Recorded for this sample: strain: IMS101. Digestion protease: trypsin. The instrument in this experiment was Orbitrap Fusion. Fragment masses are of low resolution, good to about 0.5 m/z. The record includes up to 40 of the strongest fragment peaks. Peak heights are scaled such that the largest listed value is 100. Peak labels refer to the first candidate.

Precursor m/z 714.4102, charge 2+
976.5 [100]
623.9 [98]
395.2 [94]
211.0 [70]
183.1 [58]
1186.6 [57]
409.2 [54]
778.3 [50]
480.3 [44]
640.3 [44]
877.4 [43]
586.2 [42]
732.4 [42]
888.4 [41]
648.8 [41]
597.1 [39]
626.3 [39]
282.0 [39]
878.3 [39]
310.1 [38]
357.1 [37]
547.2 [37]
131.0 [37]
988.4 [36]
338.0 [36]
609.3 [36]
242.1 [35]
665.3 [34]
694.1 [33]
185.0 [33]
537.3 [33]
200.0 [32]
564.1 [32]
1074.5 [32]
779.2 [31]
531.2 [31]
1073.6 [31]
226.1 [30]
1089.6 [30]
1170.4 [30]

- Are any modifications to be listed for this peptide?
  No reportable modification.

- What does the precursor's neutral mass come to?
  1426.806 Da = 2 × (m/z − 1.00728).

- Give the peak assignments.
  b2 = 242.1, y5 = 564.1, y6 = 665.3, y7 = 778.3, y7 iso1 = 779.2, y8 = 877.4, y9 = 976.5, y10 = 1089.6, y11 = 1186.6

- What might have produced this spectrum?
  LQPIVVITSNSEK
Match probability: 0.99